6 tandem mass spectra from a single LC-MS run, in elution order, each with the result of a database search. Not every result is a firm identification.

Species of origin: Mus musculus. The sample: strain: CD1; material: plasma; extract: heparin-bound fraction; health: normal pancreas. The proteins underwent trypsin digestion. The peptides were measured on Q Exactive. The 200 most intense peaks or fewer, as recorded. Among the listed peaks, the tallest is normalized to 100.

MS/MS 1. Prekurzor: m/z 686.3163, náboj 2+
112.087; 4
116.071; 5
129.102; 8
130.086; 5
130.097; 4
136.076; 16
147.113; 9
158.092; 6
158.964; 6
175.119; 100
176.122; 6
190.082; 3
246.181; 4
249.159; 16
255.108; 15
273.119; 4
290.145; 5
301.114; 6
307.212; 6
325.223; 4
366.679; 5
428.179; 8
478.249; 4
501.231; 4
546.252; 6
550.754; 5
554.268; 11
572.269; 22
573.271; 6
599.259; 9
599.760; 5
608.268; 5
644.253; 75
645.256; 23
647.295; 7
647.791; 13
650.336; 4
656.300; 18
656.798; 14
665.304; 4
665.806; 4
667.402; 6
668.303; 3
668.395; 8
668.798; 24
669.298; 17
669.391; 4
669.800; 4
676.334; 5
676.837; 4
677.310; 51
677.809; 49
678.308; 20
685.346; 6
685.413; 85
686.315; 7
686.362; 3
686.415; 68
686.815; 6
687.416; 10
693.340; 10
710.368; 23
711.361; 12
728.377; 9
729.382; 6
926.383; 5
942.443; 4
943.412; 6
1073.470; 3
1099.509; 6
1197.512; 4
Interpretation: YIETDPANRDR and a sodium ion in place of a proton (+21.982 Da), position not fixed by the fragments
Confidence: good
Ion assignments: 112.087 is immonium R-NH3; 136.076 is immonium Y; 158.092 is y1-NH3; 175.119 is y1; 176.122 is y1 13C; 249.159 is a2; 273.119 is y2-NH3; 290.145 is y2; 428.179 is b3; 554.268 is PANRD internal; 599.259 is b10 2+; 599.760 is b10 2+ 13C; 644.253 is b5; 645.256 is b5 13C; 677.310 is parent-H2O 2+; 677.809 is parent-H2O 2+ 13C; 678.308 is parent-H2O 2+ 13C2; 686.315 is parent 2+; 686.815 is parent 2+ 13C; 710.368 is y6-H2O; 728.377 is y6; 729.382 is y6 13C; 926.383 is b8; 1197.512 is b10

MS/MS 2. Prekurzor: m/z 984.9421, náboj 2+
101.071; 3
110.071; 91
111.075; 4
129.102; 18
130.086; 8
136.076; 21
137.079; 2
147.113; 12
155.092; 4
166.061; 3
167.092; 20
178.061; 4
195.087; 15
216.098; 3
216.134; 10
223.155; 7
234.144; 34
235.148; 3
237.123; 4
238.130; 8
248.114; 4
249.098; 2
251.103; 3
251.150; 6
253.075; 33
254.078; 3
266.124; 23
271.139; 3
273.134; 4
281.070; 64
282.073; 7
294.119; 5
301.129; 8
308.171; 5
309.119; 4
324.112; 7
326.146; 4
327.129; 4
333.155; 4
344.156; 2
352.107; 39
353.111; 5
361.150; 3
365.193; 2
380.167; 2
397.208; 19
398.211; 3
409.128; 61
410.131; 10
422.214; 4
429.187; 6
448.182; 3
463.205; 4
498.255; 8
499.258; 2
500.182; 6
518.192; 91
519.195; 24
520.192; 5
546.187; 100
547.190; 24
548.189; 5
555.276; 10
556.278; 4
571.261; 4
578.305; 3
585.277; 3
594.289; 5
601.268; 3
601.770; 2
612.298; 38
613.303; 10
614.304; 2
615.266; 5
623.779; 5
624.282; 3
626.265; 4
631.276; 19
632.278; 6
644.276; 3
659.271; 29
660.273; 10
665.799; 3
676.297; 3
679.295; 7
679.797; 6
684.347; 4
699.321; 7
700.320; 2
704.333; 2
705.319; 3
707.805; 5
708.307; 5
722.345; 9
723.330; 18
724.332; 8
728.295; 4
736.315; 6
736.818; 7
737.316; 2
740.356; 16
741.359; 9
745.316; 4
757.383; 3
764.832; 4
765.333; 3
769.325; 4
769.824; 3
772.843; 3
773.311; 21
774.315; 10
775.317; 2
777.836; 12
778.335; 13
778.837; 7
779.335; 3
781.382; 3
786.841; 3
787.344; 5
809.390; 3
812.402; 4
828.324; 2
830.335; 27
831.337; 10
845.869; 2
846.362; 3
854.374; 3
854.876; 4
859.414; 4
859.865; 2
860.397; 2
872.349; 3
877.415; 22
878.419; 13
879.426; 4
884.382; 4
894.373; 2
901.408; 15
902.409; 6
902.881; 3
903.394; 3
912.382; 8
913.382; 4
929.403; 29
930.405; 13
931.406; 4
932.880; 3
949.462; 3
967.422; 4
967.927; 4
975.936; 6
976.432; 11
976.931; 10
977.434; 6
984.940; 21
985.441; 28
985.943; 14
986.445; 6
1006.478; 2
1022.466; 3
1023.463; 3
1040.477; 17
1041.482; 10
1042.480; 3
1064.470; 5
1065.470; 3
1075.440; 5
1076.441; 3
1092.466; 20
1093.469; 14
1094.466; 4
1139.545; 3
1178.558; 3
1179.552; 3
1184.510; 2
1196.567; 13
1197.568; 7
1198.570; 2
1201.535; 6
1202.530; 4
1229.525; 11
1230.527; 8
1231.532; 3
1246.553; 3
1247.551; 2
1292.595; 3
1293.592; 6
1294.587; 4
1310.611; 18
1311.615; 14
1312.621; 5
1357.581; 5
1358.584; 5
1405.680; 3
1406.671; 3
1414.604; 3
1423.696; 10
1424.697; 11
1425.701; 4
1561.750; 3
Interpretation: C[Pyro-carbamidomethyl]HAGHLNGVYHQGGTYSK
Confidence: fair
Ion assignments: 101.071 is immonium Q; 110.071 is immonium H; 111.075 is immonium H 13C; 129.102 is y1-H2O; 130.086 is y1-NH3; 136.076 is immonium Y; 137.079 is immonium Y 13C; 147.113 is y1; 167.092 is GH-CO internal; 195.087 is GH internal; 216.098 is GGT internal; 216.134 is y2-H2O; 223.155 is HL-CO internal; 234.144 is y2; 235.148 is y2 13C; 238.130 is HQ-CO internal; 251.103 is YS internal; 251.150 is HL internal; 253.075 is a2; 254.078 is a2 13C; 266.124 is HQ internal; 271.139 is NGV internal; 273.134 is YH-CO internal; 281.070 is b2; 282.073 is b2 13C; 301.129 is YH internal; 308.171 is GHL internal; 324.112 is a3; 344.156 is QGGT internal; 352.107 is b3; 353.111 is b3 13C; 365.193 is HLN internal; 380.167 is HQGG internal; 397.208 is y3; 398.211 is y3 13C; 409.128 is b4; 410.131 is b4 13C; 422.214 is GHLN internal; 429.187 is YHQ internal; 498.255 is y4; 499.258 is y4 13C; 518.192 is a5; 519.195 is a5 13C; 546.187 is b5; 547.190 is b5 13C; 548.189 is b5 13C2; 555.276 is y5; 556.278 is y5 13C; 594.289 is y6-H2O; 612.298 is y6; 613.303 is y6 13C; 614.304 is y6 13C2; 615.266 is b11 2+; 631.276 is a6; 632.278 is a6 13C; 659.271 is b6; 660.273 is b6 13C; 679.295 is b12 2+; 679.797 is b12 2+ 13C; 707.805 is b13 2+; 708.307 is b13 2+ 13C; 722.345 is y7-H2O; 723.330 is y7-NH3; 724.332 is y7-NH3 13C; 736.315 is b14 2+; 736.818 is b14 2+ 13C; 737.316 is b14 2+ 13C2; 740.356 is y7; 741.359 is y7 13C; 745.316 is a7; 773.311 is b7; 774.315 is b7 13C; 775.317 is b7 13C2; 777.836 is b15-H2O 2+; 778.335 is b15-NH3 2+; 778.837 is b15-NH3 2+ 13C; 779.335 is b15-NH3 2+ 13C2; 786.841 is b15 2+; 787.344 is b15 2+ 13C; 809.390 is y15 2+; 830.335 is b8; 831.337 is b8 13C; 859.865 is b16-NH3 2+; 877.415 is y8; 878.419 is y8 13C; 879.426 is y8 13C2; 901.408 is a9; 902.409 is a9 13C; 902.881 is b17-H2O 2+; 912.382 is b9-NH3; 913.382 is b9-NH3 13C; 929.403 is b9; 930.405 is b9 13C; 931.406 is b9 13C2; 975.936 is parent-H2O 2+; 976.432 is parent-NH3 2+; 976.931 is parent-NH3 2+ 13C; 977.434 is parent-NH3 2+ 13C2; 984.940 is parent 2+; 985.441 is parent 2+ 13C; 985.943 is parent 2+ 13C2; 986.445 is parent 2+ 13C3; 1022.466 is y9-H2O; 1023.463 is y9-H2O 13C; 1040.477 is y9; 1041.482 is y9 13C; 1042.480 is y9 13C2; 1064.470 is a10; 1065.470 is a10 13C; 1075.440 is b10-NH3; 1076.441 is b10-NH3 13C; 1092.466 is b10; 1093.469 is b10 13C; 1094.466 is b10 13C2; 1139.545 is y10; 1178.558 is y11-H2O; 1179.552 is y11-H2O 13C; 1196.567 is y11; 1197.568 is y11 13C; 1198.570 is y11 13C2; 1201.535 is a11; 1202.530 is a11 13C; 1229.525 is b11; 1230.527 is b11 13C; 1231.532 is b11 13C2; 1292.595 is y12-H2O; 1293.592 is y12-NH3; 1294.587 is y12-NH3 13C; 1310.611 is y12; 1311.615 is y12 13C; 1312.621 is y12 13C2; 1357.581 is b12; 1358.584 is b12 13C; 1405.680 is y13-H2O; 1414.604 is b13; 1423.696 is y13; 1424.697 is y13 13C; 1425.701 is y13 13C2

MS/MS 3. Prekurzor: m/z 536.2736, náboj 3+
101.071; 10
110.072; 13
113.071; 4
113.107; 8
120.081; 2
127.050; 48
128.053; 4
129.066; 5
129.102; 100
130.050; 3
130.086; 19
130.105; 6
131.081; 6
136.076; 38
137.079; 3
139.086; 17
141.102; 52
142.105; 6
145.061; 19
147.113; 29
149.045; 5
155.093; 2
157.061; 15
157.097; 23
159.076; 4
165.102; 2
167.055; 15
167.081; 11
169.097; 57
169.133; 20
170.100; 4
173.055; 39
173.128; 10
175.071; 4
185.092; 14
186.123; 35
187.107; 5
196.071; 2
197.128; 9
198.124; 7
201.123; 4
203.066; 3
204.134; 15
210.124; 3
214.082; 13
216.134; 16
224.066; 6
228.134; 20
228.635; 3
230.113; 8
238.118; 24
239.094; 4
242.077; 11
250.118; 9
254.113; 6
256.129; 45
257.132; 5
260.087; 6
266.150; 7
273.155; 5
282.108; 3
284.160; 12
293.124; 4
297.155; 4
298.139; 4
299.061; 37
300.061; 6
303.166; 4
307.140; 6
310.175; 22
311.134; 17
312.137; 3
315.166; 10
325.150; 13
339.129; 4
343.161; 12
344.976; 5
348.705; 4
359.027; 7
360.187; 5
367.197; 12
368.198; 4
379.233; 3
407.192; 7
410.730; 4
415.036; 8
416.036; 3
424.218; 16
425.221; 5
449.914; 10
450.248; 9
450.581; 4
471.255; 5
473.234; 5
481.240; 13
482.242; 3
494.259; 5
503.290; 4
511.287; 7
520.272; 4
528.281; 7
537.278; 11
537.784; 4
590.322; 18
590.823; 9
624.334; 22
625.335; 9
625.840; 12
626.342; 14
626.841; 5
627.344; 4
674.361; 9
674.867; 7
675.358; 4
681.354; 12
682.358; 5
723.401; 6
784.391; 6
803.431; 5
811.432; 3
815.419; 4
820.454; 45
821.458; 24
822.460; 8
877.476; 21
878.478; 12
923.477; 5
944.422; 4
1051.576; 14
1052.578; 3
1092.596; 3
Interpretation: GDSPASSK[Carbamidomethyl]PVSINYK
Confidence: good
Modifications: carbamidomethylation on K8; Elemental formula: C69H111N19O25; Calculated mass: 1605.7999 Da; Error: -0.5 ppm; Protein's organism: Mus musculus
Ion assignments: 129.102 is y1-H2O; 130.086 is y1-NH3; 130.105 is y1-H2O 13C; 136.076 is immonium Y; 137.079 is immonium Y 13C; 145.061 is a2; 147.113 is y1; 173.055 is b2; 238.118 is SPA-H2O internal; 242.077 is b3-H2O; 256.129 is SPA internal; 257.132 is SPA internal 13C; 260.087 is b3; 266.150 is PVS-H2O internal; 284.160 is PVS internal; 297.155 is SIN-H2O internal; 310.175 is y2; 315.166 is SIN internal; 339.129 is b4-H2O; 343.161 is SPAS internal; 360.187 is SSK[Carbamidomethyl] internal; 407.192 is y3-NH3; 410.730 is y7 2+; 424.218 is y3; 425.221 is y3 13C; 449.914 is y12 3+; 450.248 is y12 3+ 13C; 450.581 is y12 3+ 13C2; 503.290 is y8 2+; 511.287 is PVSIN internal; 520.272 is y4-NH3; 590.322 is y10 2+; 590.823 is y10 2+ 13C; 624.334 is y5; 625.335 is y5 13C; 625.840 is y11 2+; 626.342 is y11 2+ 13C; 626.841 is y11 2+ 13C2; 627.344 is y11 2+ 13C3; 674.361 is y12 2+; 674.867 is y12 2+ 13C; 723.401 is y6; 803.431 is y7-NH3; 820.454 is y7; 821.458 is y7 13C; 822.460 is y7 13C2; 1092.596 is y9

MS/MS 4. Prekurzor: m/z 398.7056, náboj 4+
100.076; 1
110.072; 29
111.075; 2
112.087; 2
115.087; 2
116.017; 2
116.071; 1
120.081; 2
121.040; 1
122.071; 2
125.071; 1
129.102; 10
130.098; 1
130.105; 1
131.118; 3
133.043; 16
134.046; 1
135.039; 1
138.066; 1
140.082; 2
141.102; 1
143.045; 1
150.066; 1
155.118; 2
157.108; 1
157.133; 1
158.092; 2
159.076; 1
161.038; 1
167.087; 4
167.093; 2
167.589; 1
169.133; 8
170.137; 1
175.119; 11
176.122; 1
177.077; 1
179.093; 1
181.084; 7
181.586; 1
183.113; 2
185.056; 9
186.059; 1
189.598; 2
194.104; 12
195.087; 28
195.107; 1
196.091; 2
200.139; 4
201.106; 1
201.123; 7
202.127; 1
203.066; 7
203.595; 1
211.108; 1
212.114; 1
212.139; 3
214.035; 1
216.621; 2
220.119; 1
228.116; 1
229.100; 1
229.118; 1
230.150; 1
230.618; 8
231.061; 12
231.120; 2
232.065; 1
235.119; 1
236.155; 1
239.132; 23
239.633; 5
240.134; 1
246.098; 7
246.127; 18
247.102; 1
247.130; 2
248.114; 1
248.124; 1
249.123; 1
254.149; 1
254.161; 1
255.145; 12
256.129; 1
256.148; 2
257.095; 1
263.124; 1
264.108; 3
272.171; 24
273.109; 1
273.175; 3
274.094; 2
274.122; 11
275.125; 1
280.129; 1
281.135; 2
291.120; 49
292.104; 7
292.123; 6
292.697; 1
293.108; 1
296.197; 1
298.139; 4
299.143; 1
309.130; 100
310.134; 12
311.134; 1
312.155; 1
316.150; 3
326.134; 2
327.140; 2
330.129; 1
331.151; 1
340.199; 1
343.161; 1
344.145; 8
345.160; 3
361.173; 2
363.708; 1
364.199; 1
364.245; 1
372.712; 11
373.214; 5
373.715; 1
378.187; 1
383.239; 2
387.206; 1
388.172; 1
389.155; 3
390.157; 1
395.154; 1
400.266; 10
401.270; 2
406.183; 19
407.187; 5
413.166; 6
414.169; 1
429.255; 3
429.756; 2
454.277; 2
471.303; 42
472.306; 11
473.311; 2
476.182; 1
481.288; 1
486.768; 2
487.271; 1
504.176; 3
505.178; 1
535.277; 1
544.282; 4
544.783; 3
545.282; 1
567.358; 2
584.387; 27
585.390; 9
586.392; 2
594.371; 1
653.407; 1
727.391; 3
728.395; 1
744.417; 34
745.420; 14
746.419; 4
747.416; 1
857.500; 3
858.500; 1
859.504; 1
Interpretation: HGNPVDDIC[Carbamidomethyl]IAKPR
Confidence: firm
Modifications: carbamidomethylation on C9; Elemental formula: C67H110N22O21S; Calculated mass: 1590.7937 Da; Error: -0.2 ppm; Protein's organism: Mus musculus; Peptide ends: one end was not made by the enzyme
Ion assignments: 110.072 is immonium H; 111.075 is immonium H 13C; 112.087 is immonium R-NH3; 133.043 is immonium C(cam); 134.046 is immonium C(cam) 13C; 157.108 is y1-H2O; 158.092 is y1-NH3; 167.093 is a2; 175.119 is y1; 176.122 is y1 13C; 177.077 is b2-H2O; 195.087 is b2; 196.091 is b2 13C; 200.139 is AK internal; 201.123 is DI-CO internal; 202.127 is DI-CO internal 13C; 203.066 is DD-CO internal; 203.595 is b4 2+; 229.118 is DI internal; 231.061 is DD internal; 232.065 is DD internal 13C; 236.155 is y4 2+; 246.127 is IC[Carbamidomethyl]-CO internal; 247.130 is IC[Carbamidomethyl]-CO internal 13C; 254.161 is y2-H2O; 255.145 is y2-NH3; 256.148 is y2-NH3 13C; 272.171 is y2; 273.175 is y2 13C; 274.122 is IC[Carbamidomethyl] internal; 275.125 is IC[Carbamidomethyl] internal 13C; 281.135 is a3; 291.120 is b3-H2O; 292.104 is b3-NH3; 292.123 is b3-H2O 13C; 292.697 is y5 2+; 293.108 is b3-NH3 13C; 309.130 is b3; 310.134 is b3 13C; 311.134 is b3 13C2; 312.155 is PVD internal; 330.129 is VDD internal; 344.145 is DDI internal; 345.160 is C[Carbamidomethyl]IA internal; 364.199 is y6-NH3 2+; 372.712 is y6 2+; 373.214 is y6 2+ 13C; 373.715 is y6 2+ 13C2; 378.187 is a4; 383.239 is y3-NH3; 387.206 is IC[Carbamidomethyl]I internal; 388.172 is b4-H2O; 389.155 is b4-NH3; 390.157 is b4-NH3 13C; 406.183 is b4; 407.187 is b4 13C; 429.255 is y7 2+; 429.756 is y7 2+ 13C; 454.277 is y4-NH3; 471.303 is y4; 472.306 is y4 13C; 473.311 is y4 13C2; 486.768 is y8 2+; 487.271 is y8 2+ 13C; 504.176 is DDIC[Carbamidomethyl] internal; 505.178 is DDIC[Carbamidomethyl] internal 13C; 535.277 is y9-H2O 2+; 544.282 is y9 2+; 544.783 is y9 2+ 13C; 545.282 is y9 2+ 13C2; 567.358 is y5-NH3; 584.387 is y5; 585.390 is y5 13C; 586.392 is y5 13C2; 727.391 is y6-NH3; 728.395 is y6-NH3 13C; 744.417 is y6; 745.420 is y6 13C; 746.419 is y6 13C2; 747.416 is y6 13C3; 857.500 is y7; 858.500 is y7 13C; 859.504 is y7 13C2

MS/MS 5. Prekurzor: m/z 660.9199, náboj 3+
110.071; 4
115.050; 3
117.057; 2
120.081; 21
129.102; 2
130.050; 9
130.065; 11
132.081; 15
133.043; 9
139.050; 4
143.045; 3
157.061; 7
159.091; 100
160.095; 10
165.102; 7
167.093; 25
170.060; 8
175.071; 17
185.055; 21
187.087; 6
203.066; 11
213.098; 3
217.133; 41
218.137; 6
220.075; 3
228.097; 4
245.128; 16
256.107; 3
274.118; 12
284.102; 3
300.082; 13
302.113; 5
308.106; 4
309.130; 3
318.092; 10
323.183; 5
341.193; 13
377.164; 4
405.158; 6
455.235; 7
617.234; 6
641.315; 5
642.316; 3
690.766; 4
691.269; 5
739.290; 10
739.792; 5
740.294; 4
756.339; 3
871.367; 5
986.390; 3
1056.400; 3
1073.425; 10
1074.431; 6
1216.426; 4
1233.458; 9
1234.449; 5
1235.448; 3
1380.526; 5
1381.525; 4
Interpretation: DSDWPFC[Carbamidomethyl]SDDDWNH[Carbamidomethyl]K
Confidence: fair
Ion assignments: 110.071 is immonium H; 120.081 is immonium F; 129.102 is y1-H2O; 133.043 is immonium C(cam); 159.091 is immonium W; 160.095 is immonium W 13C; 175.071 is a2; 185.055 is b2-H2O; 203.066 is b2; 217.133 is PF-CO internal; 218.137 is PF-CO internal 13C; 245.128 is PF internal; 274.118 is DW-CO internal; 300.082 is b3-H2O; 302.113 is DW internal; 308.106 is FC[Carbamidomethyl] internal; 309.130 is NH[Carbamidomethyl] internal; 318.092 is b3; 323.183 is y2-H2O; 341.193 is y2; 405.158 is PFC[Carbamidomethyl] internal; 455.235 is y3; 617.234 is y9 2+; 641.315 is y4; 642.316 is y4 13C; 690.766 is y10 2+; 691.269 is y10 2+ 13C; 739.290 is y11 2+; 739.792 is y11 2+ 13C; 740.294 is y11 2+ 13C2; 756.339 is y5; 871.367 is y6; 986.390 is y7; 1056.400 is y8-NH3; 1073.425 is y8; 1074.431 is y8 13C; 1216.426 is y9-NH3; 1233.458 is y9; 1380.526 is y10; 1381.525 is y10 13C

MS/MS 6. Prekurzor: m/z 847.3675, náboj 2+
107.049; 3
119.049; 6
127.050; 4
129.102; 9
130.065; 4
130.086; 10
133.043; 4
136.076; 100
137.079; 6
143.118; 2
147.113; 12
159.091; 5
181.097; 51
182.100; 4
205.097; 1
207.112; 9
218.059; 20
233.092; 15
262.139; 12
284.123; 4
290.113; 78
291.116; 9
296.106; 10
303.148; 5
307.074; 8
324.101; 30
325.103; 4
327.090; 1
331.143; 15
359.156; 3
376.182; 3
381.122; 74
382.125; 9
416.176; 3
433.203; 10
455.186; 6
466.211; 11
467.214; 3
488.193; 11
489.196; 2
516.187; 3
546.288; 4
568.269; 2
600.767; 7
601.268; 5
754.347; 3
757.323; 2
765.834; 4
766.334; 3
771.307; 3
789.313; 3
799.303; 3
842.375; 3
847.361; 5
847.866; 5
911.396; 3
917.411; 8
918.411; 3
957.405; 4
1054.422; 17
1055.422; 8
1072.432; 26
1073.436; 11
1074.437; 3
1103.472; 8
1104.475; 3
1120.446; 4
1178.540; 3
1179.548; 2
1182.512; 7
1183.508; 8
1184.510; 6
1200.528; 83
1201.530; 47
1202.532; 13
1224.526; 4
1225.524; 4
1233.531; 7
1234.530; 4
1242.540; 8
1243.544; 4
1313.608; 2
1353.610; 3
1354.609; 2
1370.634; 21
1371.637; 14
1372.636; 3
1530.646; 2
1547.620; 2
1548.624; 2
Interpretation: YC[Carbamidomethyl]GLPGEYWLGNDK, carrying a sodium ion in place of a proton (+21.982 Da) at an undetermined site
Confidence: good
Protein's organism: Mus musculus
Ion assignments: 129.102 is y1-H2O; 130.086 is y1-NH3; 133.043 is immonium C(cam); 136.076 is immonium Y; 137.079 is immonium Y 13C; 147.113 is y1; 159.091 is immonium W; 218.059 is C[Carbamidomethyl]G internal; 284.123 is y2; 296.106 is a2; 324.101 is b2; 325.103 is b2 13C; 331.143 is C[Carbamidomethyl]GL internal; 381.122 is b3; 382.125 is b3 13C; 455.186 is y4; 568.269 is y5; 600.767 is y10 2+; 601.268 is y10 2+ 13C; 754.347 is y6; 757.323 is y13-NH3 2+; 765.834 is y13 2+; 766.334 is y13 2+ 13C; 847.361 is parent 2+; 847.866 is parent 2+ 13C; 917.411 is y7; 918.411 is y7 13C; 1103.472 is y9; 1104.475 is y9 13C; 1182.512 is y10-H2O; 1183.508 is y10-NH3; 1184.510 is y10-NH3 13C; 1200.528 is y10; 1201.530 is y10 13C; 1202.532 is y10 13C2; 1313.608 is y11; 1353.610 is y12-NH3; 1354.609 is y12-NH3 13C; 1370.634 is y12; 1371.637 is y12 13C; 1372.636 is y12 13C2; 1547.620 is b13; 1548.624 is b13 13C